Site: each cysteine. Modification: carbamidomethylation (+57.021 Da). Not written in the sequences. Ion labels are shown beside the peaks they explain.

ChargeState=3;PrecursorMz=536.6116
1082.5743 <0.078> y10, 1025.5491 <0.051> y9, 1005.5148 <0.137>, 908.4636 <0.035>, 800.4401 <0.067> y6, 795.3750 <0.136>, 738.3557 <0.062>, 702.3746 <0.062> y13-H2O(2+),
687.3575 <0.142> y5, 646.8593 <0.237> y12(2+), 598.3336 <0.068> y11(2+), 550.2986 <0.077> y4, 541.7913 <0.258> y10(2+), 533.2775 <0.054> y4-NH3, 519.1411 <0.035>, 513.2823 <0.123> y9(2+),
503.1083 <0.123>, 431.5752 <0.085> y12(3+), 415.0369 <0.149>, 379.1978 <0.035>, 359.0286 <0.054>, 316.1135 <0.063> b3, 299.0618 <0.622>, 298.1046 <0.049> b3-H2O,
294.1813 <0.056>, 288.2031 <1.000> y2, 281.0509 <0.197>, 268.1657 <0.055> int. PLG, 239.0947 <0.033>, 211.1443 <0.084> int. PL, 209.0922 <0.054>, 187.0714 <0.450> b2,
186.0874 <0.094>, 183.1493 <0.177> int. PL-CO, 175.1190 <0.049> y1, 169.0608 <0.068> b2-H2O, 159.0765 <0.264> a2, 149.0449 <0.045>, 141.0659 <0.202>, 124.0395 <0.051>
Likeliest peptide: GQ[Deamidated]EPLGPGALHFDLR, 99%
Mods: deamidation on Q2; Formula: C72H110N20O22; Bonds covered: 10 of 14; Protein: Ribosome quality control complex subunit TCF25 (TCF25, Q9BQ70); Protein positions: 15-29; Residues whose order the peaks leave open: G1-Q2, P7-A9, F12-D13

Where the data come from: Origin (species): Homo sapiens. Peptides were generated by digestion with trypsin. Peptides were fragmented with HCD.